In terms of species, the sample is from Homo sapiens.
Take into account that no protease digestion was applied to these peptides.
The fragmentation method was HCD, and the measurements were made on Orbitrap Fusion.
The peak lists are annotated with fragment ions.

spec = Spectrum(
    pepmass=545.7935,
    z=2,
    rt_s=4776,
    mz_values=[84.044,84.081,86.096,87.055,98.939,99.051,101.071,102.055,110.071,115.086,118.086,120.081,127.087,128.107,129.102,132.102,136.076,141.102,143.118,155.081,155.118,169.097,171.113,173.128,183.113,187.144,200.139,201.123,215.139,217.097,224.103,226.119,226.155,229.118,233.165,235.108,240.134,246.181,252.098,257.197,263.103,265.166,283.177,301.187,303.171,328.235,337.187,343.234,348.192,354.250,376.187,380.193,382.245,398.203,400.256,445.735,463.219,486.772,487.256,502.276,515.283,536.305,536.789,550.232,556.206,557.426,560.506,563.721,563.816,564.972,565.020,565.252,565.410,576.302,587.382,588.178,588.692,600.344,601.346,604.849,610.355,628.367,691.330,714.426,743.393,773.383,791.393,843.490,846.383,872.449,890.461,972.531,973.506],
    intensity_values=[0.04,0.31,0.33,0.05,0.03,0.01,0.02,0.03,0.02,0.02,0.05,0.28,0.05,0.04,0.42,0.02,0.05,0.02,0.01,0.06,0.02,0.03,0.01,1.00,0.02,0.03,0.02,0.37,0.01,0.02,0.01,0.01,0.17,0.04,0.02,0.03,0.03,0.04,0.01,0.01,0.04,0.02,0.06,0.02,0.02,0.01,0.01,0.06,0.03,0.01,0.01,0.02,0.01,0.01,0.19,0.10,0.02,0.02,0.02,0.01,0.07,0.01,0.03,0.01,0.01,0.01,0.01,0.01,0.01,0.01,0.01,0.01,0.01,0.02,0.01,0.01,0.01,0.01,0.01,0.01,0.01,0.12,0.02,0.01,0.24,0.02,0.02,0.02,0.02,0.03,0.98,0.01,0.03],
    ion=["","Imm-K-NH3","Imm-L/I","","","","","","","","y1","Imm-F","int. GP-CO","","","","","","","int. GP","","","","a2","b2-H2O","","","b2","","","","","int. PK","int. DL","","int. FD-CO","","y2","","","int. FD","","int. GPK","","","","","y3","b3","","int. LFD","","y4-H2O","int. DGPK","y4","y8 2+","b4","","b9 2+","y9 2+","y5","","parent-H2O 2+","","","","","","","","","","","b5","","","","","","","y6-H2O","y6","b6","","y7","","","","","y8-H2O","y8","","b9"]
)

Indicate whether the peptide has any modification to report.
No, there is none to report.

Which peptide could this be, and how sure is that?
SLFDLDGPKV
Probability: 0.99

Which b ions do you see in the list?
b2, b3, b4, b5, b6 and b9.

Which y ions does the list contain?
y1, y2, y3, y4, y5, y6, y7, y8 and y9.

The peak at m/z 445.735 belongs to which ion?
m/z 445.735 is assigned as y8 2+, that is, the last 8 residues (FDLDGPKV), charge 2+.

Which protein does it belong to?
PHD finger protein 23 (PHF23, Q9BUL5), residues 136 to 145.